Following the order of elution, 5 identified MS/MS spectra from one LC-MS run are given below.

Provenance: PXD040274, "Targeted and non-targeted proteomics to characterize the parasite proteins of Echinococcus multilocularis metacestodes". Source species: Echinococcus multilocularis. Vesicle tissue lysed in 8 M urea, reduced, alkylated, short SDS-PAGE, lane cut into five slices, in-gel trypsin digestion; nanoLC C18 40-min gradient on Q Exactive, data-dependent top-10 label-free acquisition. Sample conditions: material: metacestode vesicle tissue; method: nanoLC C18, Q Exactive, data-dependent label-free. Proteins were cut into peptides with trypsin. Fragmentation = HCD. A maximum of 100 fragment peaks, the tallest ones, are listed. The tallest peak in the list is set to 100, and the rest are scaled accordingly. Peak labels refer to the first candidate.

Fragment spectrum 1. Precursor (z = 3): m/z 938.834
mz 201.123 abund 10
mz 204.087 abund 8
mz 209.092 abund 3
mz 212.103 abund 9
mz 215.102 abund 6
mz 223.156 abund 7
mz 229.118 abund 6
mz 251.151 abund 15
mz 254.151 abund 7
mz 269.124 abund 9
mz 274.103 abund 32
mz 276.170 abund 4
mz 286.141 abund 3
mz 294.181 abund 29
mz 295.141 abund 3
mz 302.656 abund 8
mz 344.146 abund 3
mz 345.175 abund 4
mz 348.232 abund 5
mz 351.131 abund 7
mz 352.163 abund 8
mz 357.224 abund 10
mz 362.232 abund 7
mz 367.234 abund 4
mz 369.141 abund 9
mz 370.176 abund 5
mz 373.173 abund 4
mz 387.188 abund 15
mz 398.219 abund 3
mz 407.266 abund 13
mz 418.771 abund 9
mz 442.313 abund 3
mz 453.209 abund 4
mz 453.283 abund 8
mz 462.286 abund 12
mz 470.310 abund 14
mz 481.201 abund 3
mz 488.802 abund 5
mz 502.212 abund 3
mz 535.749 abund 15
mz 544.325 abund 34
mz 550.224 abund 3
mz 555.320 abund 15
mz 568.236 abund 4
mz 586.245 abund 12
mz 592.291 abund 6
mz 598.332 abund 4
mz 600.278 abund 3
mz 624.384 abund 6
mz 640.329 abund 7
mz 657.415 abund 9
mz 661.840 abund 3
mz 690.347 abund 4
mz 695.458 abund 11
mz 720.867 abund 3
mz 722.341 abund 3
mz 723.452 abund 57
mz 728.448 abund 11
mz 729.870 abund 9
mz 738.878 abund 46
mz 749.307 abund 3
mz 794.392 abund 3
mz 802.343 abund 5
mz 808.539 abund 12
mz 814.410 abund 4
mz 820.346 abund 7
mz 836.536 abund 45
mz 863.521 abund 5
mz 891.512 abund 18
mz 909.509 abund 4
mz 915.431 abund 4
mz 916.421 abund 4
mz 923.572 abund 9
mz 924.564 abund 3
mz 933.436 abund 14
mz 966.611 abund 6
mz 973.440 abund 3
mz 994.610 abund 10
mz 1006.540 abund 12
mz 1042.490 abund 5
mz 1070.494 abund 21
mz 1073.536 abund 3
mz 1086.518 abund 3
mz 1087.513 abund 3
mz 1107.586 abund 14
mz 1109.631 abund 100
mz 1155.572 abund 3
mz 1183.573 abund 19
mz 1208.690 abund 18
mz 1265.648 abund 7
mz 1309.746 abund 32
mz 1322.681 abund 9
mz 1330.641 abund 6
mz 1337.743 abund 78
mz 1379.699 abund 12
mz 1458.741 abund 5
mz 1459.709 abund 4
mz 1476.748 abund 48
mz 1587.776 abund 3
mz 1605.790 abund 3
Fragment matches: [(294.18, "y2"), (407.27, "y3"), (544.33, "y4"), (657.42, "y5"), (728.45, "y6"), (891.51, "y7"), (1006.54, "y8"), (1107.59, "y9"), (1265.65, "y11"), (1322.68, "y12"), (661.84, "y12²⁺"), (1379.70, "y13"), (690.35, "y13²⁺"), (1476.75, "y14"), (738.88, "y14²⁺"), (1605.79, "y15"), (201.12, "b2"), (357.22, "b3"), (470.31, "b4"), (624.38, "b6"), (723.45, "b7"), (362.23, "b7²⁺"), (836.54, "b8"), (418.77, "b8²⁺"), (923.57, "b9"), (462.29, "b9²⁺"), (994.61, "b10"), (1109.63, "b11"), (555.32, "b11²⁺"), (1208.69, "b12"), (1337.74, "b13"), (276.17, "y2-H2O"), (1458.74, "y14-H2O"), (729.87, "y14-H2O²⁺"), (1587.78, "y15-H2O"), (794.39, "y15-H2O²⁺"), (453.28, "b4-NH3"), (488.80, "b10-H2O²⁺"), (442.31, "a4"), (695.46, "a7"), (808.54, "a8"), (966.61, "a10"), (1309.75, "a13"), (212.10, "int. PGG"), (215.10, "int. DV"), (223.16, "int. IH-CO"), (229.12, "int. VE"), (251.15, "int. IH"), (254.15, "int. PGV"), (269.12, "int. PGGG"), (274.10, "int. SAD"), (286.14, "int. ADV"), (344.15, "int. DVE"), (367.23, "int. LPGV"), (373.17, "int. SADV"), (387.19, "int. ISAD"), (398.22, "int. HIF")]
Sequence: SLRLPGVISADVEPGGGTTDYAIHIFK via the M+1 peak [0.99]
Species: Echinococcus multilocularis; Residues whose order the peaks leave open: S1-L2, P5-G6, G17-T18, F26-K27

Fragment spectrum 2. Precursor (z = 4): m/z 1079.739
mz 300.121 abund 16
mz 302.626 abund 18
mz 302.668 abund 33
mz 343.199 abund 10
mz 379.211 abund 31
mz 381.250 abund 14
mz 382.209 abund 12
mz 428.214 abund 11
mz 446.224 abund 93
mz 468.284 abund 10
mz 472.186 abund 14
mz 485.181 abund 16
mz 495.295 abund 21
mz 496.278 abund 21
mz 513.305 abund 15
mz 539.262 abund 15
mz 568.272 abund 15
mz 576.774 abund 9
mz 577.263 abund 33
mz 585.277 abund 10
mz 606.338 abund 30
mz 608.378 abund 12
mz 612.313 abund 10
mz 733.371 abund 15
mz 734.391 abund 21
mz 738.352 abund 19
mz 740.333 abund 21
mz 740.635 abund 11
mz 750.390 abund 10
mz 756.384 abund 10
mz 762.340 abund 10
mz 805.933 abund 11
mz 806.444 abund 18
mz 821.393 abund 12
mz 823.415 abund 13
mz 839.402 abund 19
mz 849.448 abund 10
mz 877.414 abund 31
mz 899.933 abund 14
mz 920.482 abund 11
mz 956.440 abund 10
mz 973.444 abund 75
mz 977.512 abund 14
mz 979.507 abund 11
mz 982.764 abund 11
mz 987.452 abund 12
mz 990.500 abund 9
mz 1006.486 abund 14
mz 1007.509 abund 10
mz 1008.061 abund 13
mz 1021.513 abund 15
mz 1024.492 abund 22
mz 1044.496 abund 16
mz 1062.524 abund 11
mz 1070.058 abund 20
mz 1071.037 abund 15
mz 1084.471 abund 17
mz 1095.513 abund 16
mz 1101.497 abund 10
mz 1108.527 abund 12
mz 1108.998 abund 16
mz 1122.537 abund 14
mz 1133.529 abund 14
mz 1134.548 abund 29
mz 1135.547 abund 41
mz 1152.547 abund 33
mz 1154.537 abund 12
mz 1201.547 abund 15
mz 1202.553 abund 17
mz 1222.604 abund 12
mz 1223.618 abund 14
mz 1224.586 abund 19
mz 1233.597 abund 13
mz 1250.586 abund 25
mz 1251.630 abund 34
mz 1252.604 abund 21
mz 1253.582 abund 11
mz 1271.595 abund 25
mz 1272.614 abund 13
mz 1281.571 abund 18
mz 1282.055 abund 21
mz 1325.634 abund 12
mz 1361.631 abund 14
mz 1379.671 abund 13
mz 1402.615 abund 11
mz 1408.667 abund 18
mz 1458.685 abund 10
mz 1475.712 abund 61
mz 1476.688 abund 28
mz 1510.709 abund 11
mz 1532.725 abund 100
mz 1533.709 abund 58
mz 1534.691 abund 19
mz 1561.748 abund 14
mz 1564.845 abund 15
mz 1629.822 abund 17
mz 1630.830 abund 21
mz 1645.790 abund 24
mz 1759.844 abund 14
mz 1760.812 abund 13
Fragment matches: [(446.22, "y4"), (577.26, "y5"), (762.34, "y7"), (973.44, "y9"), (1101.50, "y10"), (1271.60, "y12"), (1408.67, "y13"), (987.45, "y17²⁺"), (1108.53, "y19²⁺"), (1201.55, "y20²⁺"), (1281.57, "y21²⁺"), (1402.62, "y24²⁺"), (740.33, "b6"), (839.40, "b7"), (1024.49, "b9"), (1095.51, "b10"), (1152.55, "b11"), (576.77, "b11²⁺"), (1251.63, "b12"), (1379.67, "b13"), (1510.71, "b14"), (428.21, "y4-H2O"), (1084.47, "y10-NH3"), (1253.58, "y12-H2O"), (472.19, "b4-H2O"), (585.28, "b5-H2O"), (821.39, "b7-H2O"), (1006.49, "b9-H2O"), (539.26, "b10-H2O²⁺"), (1134.55, "b11-H2O"), (568.27, "b11-NH3²⁺"), (1233.60, "b12-H2O"), (1223.62, "a12"), (300.12, "int. PSD"), (1135.55, "b11-H2O 13C")]
Sequence: EC(cam)ISIHVGQAGVQMGNAC(cam)WELYC(cam)LEHGIQPNGQMPSDK via the M+2 peak [0.98]
Species: Echinococcus multilocularis; Residues whose order the peaks leave open: E1-H6, G8-Q9, G15-A17, E20-L21, Y22-E25, G27-I28, P30-N31, G32-Q33, P35-K38

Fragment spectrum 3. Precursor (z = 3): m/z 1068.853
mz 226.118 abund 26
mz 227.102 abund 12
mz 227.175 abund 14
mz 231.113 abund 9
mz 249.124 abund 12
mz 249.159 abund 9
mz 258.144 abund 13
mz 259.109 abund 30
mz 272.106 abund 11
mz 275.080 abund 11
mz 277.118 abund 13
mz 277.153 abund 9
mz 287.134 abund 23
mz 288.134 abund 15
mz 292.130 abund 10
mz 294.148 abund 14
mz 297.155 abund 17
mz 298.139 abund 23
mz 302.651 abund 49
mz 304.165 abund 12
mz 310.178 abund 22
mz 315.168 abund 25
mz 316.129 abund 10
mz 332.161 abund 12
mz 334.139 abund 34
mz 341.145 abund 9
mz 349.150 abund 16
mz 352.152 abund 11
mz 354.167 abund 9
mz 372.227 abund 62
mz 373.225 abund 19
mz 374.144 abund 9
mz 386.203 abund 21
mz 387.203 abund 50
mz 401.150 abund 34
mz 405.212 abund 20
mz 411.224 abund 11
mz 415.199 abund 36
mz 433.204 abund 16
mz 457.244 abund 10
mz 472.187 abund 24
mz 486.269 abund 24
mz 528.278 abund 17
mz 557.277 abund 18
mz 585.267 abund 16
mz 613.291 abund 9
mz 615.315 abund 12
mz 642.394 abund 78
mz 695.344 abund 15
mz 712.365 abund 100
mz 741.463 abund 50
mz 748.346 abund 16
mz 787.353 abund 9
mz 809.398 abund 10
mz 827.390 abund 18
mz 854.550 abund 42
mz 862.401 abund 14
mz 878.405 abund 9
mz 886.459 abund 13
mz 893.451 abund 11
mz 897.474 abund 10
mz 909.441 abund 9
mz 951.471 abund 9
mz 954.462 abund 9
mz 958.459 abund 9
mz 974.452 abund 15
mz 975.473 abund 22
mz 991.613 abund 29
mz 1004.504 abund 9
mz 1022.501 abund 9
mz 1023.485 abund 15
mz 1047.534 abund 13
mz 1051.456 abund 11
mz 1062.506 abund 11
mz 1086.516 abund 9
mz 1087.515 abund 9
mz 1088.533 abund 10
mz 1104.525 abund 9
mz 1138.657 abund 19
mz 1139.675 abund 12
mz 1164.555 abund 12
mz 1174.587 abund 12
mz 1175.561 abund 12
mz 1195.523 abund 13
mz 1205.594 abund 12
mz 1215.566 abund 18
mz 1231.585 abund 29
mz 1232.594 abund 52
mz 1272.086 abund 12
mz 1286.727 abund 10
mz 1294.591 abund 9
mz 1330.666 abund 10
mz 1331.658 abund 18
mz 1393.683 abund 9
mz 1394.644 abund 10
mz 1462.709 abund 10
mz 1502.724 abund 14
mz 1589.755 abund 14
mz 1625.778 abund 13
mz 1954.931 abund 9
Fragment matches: [(310.18, "y2"), (457.24, "y3"), (862.40, "y7"), (1104.53, "y9"), (1205.59, "y10"), (1462.71, "y12"), (1625.78, "y13"), (1954.93, "y16"), (1215.57, "y20²⁺"), (1272.09, "y21²⁺"), (1502.72, "y25²⁺"), (315.17, "b3"), (386.20, "b4"), (294.15, "y4-NH3²⁺"), (958.46, "y8-NH3"), (1086.52, "y9-H2O"), (1087.52, "y9-NH3"), (297.16, "b3-H2O"), (298.14, "b3-NH3"), (1232.59, "b11-H2O")]
Sequence: VTNAYILTC(cam)N(deam)VSLEYEKTEINSGFFYK [0.85]
Species: Echinococcus multilocularis; Residues whose order the peaks leave open: V1-T2, Y5-I6, T8-V11, S12-E14, E16-K17, E19-I20, N21-F24, Y26-K27

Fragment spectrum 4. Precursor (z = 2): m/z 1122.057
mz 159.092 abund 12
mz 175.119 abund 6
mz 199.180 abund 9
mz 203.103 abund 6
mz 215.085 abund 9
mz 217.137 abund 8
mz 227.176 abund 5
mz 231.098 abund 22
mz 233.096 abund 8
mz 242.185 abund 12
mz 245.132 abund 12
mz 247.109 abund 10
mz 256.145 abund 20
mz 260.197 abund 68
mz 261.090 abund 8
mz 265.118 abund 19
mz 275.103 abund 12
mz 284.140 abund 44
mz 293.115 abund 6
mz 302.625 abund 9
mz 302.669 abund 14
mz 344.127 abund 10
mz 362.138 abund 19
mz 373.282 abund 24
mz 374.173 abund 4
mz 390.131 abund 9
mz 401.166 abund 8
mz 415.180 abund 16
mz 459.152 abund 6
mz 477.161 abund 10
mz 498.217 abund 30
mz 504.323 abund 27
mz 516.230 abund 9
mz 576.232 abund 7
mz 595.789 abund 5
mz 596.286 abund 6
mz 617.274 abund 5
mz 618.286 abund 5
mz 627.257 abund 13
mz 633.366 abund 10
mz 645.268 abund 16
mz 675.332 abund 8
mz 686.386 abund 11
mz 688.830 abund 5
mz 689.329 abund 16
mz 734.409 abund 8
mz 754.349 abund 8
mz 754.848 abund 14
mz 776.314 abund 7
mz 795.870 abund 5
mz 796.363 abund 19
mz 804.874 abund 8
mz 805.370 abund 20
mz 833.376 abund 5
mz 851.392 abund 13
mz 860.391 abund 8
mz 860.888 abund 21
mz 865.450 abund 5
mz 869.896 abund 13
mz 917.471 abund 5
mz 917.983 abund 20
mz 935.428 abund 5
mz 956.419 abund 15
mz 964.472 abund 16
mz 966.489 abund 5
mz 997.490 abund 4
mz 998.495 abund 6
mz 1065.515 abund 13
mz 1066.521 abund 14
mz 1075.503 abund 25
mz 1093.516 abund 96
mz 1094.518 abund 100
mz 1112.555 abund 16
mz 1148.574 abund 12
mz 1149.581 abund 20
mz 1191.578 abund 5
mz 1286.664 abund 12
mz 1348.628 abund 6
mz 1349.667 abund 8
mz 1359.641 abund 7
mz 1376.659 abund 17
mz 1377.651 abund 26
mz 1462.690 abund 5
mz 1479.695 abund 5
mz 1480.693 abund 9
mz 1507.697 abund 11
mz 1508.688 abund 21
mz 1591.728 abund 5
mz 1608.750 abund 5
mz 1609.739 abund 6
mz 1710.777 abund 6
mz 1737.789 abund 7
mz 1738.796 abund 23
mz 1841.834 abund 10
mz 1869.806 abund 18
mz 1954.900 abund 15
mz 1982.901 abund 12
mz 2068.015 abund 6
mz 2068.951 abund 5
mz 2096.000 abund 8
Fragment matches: [(260.20, "y2"), (373.28, "y3"), (504.32, "y4"), (633.37, "y5"), (734.41, "y6"), (865.45, "y7"), (1148.57, "y9"), (917.47, "y15²⁺"), (293.12, "b2"), (851.39, "b7"), (964.47, "b8"), (1093.52, "b9"), (595.79, "b10²⁺"), (1376.66, "b11"), (688.83, "b11²⁺"), (1507.70, "b12"), (754.35, "b12²⁺"), (1608.75, "b13"), (804.87, "b13²⁺"), (1737.79, "b14"), (242.19, "y2-H2O"), (966.49, "y16-NH3²⁺"), (275.10, "b2-H2O"), (390.13, "b3-H2O"), (477.16, "b4-H2O"), (576.23, "b5-H2O"), (833.38, "b7-H2O"), (1075.50, "b9-H2O"), (1359.64, "b11-NH3"), (1591.73, "b13-NH3"), (795.87, "b13-H2O²⁺"), (796.36, "b13-NH3²⁺"), (860.39, "b14-H2O²⁺"), (860.89, "b14-NH3²⁺"), (265.12, "a2"), (1479.70, "a12"), (1112.56, "prec-NH3²⁺"), (344.13, "int. MTE-H2O"), (362.14, "int. MTE"), (374.17, "int. EML"), (415.18, "int. PWM"), (516.23, "int. PWMT"), (645.27, "int. PWMTE"), (776.31, "int. PWMTEM"), (159.09, "imm(W)"), (596.29, "b10²⁺ 13C"), (689.33, "b11²⁺ 13C"), (754.85, "b12²⁺ 13C"), (805.37, "b13²⁺ 13C"), (1094.52, "b9 13C"), (1149.58, "y9 13C"), (1377.65, "b11 13C"), (1480.69, "a12 13C"), (1508.69, "b12 13C"), (1738.80, "b14 13C")]
Sequence: EYDSVTRLEPWMTEMLLK via the M+2 peak [0.99]
Species: Echinococcus multilocularis; Residues whose order the peaks leave open: E1-Y2, S4-R7, L17-K18

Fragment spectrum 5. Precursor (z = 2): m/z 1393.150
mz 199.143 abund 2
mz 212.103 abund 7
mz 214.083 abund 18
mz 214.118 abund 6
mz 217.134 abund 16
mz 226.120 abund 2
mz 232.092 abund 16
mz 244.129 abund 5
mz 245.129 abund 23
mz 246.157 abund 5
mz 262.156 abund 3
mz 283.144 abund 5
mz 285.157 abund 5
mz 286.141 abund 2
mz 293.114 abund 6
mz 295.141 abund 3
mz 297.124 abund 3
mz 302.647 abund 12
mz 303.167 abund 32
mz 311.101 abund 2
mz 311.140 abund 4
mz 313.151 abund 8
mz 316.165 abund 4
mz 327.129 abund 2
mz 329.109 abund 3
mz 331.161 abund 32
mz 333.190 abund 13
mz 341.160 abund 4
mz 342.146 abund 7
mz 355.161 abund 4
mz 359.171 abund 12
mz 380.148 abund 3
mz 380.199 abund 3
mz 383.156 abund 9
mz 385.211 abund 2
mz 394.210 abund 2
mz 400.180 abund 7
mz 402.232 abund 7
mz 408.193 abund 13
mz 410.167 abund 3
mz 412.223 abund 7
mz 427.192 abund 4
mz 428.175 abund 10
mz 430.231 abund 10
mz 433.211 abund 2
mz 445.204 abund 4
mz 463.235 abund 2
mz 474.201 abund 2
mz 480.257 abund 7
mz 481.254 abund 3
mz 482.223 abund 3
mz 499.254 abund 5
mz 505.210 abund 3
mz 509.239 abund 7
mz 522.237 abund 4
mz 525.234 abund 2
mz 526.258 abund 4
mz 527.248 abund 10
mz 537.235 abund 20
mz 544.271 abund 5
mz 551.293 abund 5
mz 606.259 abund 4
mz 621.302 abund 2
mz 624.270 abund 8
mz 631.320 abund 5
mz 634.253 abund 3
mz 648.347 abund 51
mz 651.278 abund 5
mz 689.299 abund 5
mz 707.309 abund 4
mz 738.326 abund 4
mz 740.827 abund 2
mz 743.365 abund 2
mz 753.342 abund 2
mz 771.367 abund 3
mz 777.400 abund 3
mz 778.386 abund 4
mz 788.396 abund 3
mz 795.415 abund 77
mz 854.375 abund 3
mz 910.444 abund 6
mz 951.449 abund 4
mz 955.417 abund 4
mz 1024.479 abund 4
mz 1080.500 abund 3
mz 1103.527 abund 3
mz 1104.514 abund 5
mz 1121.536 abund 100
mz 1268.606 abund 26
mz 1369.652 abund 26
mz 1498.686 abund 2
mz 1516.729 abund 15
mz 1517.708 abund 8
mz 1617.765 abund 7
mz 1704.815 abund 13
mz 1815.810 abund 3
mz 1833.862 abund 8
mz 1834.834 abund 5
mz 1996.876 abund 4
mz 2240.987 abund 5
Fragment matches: [(246.16, "y2"), (333.19, "y3"), (480.26, "y4"), (551.29, "y5"), (648.35, "y6"), (795.42, "y7"), (910.44, "y8"), (1024.48, "y9"), (1121.54, "y10"), (1268.61, "y11"), (1369.65, "y12"), (1516.73, "y13"), (1617.77, "y14"), (1704.82, "y15"), (1833.86, "y16"), (1996.88, "y17"), (232.09, "b3"), (331.16, "b4"), (430.23, "b5"), (544.27, "b6"), (788.40, "b8"), (951.45, "b9"), (1080.50, "b10"), (316.17, "y3-NH3"), (463.24, "y4-NH3"), (631.32, "y6-NH3"), (777.40, "y7-H2O"), (778.39, "y7-NH3"), (1103.53, "y10-H2O"), (1104.51, "y10-NH3"), (1815.81, "y16-H2O"), (214.08, "b3-H2O"), (313.15, "b4-H2O"), (412.22, "b5-H2O"), (526.26, "b6-H2O"), (527.25, "b6-NH3"), (771.37, "b8-NH3"), (1498.69, "b14-H2O"), (303.17, "a4"), (402.23, "a5"), (199.14, "int. VV"), (212.10, "int. NP"), (214.12, "int. VN"), (217.13, "int. PF-CO"), (226.12, "int. SGV-H2O"), (244.13, "int. SGV"), (245.13, "int. PF"), (283.14, "int. FY-CO"), (293.11, "int. YE"), (311.14, "int. FY"), (327.13, "int. PND"), (359.17, "int. NPF"), (380.15, "int. YES"), (408.19, "int. PFY"), (474.20, "int. FPND"), (522.24, "int. NPFY"), (537.24, "int. PFYE"), (624.27, "int. PFYES")]
Sequence: SSGVVNPFYESTFTFPNDFPAFSAR via the M+1 peak [0.99]
Species: Echinococcus multilocularis; Residues whose order the peaks leave open: S1-G3, P7-F8, A24-R25